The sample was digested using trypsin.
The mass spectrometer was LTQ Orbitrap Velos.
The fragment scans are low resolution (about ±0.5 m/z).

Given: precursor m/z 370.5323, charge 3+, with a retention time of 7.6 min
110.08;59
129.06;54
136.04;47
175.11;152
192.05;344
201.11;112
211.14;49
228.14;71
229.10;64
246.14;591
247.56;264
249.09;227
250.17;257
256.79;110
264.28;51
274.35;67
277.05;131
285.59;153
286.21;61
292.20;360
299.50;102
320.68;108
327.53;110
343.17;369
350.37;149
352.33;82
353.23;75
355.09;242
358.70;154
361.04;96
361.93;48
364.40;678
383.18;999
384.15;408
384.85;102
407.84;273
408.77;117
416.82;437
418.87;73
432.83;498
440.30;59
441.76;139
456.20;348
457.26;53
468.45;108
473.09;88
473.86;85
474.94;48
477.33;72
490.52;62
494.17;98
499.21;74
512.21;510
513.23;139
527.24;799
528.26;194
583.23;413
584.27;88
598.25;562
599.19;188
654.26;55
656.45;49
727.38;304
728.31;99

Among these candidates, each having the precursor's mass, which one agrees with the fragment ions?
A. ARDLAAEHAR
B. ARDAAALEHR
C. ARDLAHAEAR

Option A: ARDLAAEHAR. Number of matched b and y ions: 24 for A, 6 for B and 16 for C.

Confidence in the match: 99%
Peaks accounted for: {"110.08": "Imm-H", "175.11": "y1", "192.05": "y3^2", "211.14": "b2-NH3", "246.14": "y2", "256.79": "y4^2 or y7^3", "264.28": "b5^2", "292.20": "y5^2", "299.50": "b6^2", "327.53": "y6^2", "343.17": "b3", "383.18": "y3", "432.83": "b8^2", "441.76": "y8^2", "456.20": "b4", "457.26": "b4 iso1", "468.45": "b9^2", "494.17": "y4-H2O", "512.21": "y4", "513.23": "y4 iso1", "527.24": "b5", "528.26": "b5 iso1", "583.23": "y5", "584.27": "y5 iso1", "598.25": "b6", "599.19": "b6 iso1", "654.26": "y6", "727.38": "b7", "728.31": "b7 iso1"}